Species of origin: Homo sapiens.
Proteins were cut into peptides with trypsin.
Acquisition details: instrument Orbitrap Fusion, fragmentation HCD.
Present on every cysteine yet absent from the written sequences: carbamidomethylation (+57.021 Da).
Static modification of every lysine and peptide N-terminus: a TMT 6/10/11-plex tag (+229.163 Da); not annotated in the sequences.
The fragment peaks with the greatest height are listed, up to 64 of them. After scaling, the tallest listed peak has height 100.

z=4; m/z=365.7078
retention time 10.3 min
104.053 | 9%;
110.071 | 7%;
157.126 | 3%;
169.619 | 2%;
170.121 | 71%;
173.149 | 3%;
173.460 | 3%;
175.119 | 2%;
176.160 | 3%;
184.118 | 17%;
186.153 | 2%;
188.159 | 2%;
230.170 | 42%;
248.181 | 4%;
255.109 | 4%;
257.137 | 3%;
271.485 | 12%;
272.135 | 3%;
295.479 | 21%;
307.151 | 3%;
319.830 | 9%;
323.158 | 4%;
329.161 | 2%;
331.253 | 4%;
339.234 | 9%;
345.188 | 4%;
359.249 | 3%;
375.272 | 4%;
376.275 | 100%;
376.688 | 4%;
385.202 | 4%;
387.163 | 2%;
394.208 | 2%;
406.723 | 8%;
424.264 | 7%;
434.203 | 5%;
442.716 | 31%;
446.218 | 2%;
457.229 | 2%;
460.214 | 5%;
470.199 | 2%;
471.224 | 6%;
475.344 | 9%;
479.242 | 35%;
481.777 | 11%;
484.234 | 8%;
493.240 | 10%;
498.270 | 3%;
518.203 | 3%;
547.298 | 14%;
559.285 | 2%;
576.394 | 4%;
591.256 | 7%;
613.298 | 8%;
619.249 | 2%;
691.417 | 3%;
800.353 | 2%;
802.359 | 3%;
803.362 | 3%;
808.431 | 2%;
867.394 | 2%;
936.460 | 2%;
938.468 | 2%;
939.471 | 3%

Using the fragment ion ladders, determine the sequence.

Precursor neutral mass is 1458.802 Da (m/z 365.7078, charge state 4+).

y series, C-terminal residue first, counted from water plus a proton (19.018):
y1 376.275: +357.257 = K(+229.16)
y2 475.344: +99.069 = V
y3 576.394: +101.050 = T
y4 691.417: +115.023 = D
The last y ion falls 768.39 short of MH+, which corresponds to a stretch that the mass alone does not identify

b series read N-terminus first; origin at a proton (1.007):
b2 498.270: +497.263 = perhaps H + M, after taking off the terminal +229.16 (order unknown)
b3 613.298: +115.028 = D

b 613.298 plus y 691.417 differs from the neutral mass plus two protons by 156.10 = R

From these steps alone: [497.263]DRDTVK.

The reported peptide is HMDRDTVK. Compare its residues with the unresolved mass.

Gap 497.263 -> [TMT6plex]-HM (497.262)
The whole peptide comes to 1458.802 Da, against 1458.802 measured.

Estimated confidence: confident, 99%
Peak labels: 376.275 -> y1; 475.344 -> y2; 576.394 -> y3; 691.417 -> y4; 424.264 -> y5^2+; 481.777 -> y6^2+; 547.298 -> y7^2+; 184.118 -> b1^2+; 498.270 -> b2; 613.298 -> b3; 307.151 -> b3^2+; 385.202 -> b4^2+; 257.137 -> b4^3+; 442.716 -> b5^2+; 295.479 -> b5^3+; 493.240 -> b6^2+; 329.161 -> b6^3+; 359.249 -> y1-NH3; 376.688 -> b4-NH3^2+; 867.394 -> b5-NH3; 434.203 -> b5-NH3^2+; 484.234 -> b6-H2O^2+; 339.234 -> a1; 272.135 -> internal DR; 387.163 -> internal DRD; 518.203 -> internal MDRD; 104.053 -> imm M; 110.071 -> imm H; 230.170 -> tag ion